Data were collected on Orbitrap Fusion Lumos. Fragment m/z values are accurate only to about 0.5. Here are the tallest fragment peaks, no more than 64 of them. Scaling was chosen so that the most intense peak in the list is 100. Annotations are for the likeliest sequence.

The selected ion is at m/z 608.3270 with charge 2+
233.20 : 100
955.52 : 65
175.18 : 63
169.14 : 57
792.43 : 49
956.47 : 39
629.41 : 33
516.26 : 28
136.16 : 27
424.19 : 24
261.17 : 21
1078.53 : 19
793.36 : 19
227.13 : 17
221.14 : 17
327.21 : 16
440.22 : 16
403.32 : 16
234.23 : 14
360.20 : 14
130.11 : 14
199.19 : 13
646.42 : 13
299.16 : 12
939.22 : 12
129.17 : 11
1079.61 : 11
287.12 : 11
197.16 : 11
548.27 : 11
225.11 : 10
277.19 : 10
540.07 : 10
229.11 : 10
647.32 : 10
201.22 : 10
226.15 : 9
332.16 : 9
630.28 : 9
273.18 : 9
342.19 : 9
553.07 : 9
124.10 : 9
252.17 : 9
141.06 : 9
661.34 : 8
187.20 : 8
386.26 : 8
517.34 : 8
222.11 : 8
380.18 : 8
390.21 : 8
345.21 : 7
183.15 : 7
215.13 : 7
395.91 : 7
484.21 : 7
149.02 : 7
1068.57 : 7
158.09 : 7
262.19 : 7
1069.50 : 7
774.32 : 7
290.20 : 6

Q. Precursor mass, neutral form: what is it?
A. Computed: 1214.639 Da. Method: (m/z − 1.00728) × 2.

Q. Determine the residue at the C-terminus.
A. R (arginine).

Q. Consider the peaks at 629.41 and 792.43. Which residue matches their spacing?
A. The separation is 163.02, consistent with tyrosine (Y) at residue mass 163.06.

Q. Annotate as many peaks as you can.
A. 175.18 -> y_1 +R, 290.20 -> y_2 +D, 403.32 -> y_3 +L, 516.26 -> y_4 +L, 629.41 -> y_5 +L, 792.43 -> y_6 +Y, 955.52 -> y_7 +Y, 1068.57 -> y_8 +I, 261.17 -> b_2 +M(ox)I, 424.19 -> b_3 +Y, 158.09 -> y_1-NH3, 273.18 -> y_2-NH3, 386.26 -> y_3-NH3, 774.32 -> y_6-H2O, 233.20 -> a_2, 136.16 -> Imm-Y, 517.34 -> y_4 isotope, 630.28 -> y_5 isotope, 793.36 -> y_6 isotope, 956.47 -> y_7 isotope

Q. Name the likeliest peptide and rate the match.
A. M(ox)IYYLLLDR [almost certain, 99%]

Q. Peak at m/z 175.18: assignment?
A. m/z 175.18 is identified as y_1, representing the last residue (R), charge 1+.

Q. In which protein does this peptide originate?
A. Serine/threonine-protein kinase BRSK1 (Brsk1, Q5RJI5), residues 349 to 357.

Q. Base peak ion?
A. m/z 233.20 is identified as a_2, representing the first 2 residues (MI), charge 1+, minus CO.

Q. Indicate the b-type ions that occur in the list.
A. b2 and b3.